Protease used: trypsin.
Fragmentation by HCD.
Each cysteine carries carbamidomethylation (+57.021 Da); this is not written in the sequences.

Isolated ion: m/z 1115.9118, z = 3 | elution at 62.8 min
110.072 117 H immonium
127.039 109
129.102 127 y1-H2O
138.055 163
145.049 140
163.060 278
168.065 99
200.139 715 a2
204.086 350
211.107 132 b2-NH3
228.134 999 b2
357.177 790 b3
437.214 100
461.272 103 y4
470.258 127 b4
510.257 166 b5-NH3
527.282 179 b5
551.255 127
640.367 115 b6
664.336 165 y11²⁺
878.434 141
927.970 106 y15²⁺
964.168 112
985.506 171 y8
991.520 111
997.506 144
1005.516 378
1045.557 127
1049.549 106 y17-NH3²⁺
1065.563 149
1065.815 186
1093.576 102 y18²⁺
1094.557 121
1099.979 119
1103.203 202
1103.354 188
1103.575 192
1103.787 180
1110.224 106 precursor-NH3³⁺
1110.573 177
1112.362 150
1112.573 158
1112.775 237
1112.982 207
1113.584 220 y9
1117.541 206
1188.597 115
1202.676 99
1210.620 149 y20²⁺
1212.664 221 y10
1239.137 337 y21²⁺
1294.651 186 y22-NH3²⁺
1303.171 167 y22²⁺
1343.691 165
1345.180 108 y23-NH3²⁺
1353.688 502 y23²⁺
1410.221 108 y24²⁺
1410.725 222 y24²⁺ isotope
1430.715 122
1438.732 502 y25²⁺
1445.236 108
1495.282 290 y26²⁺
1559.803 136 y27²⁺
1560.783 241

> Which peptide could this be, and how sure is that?
1. NLELGLTQGSFAFIHKDFDVKETFFNLSK (firm, 99%)

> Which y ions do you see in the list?
y4, y8, y9, y10, y11, y15, y18, y20, y21, y22, y23, y24, y25, y26 and y27.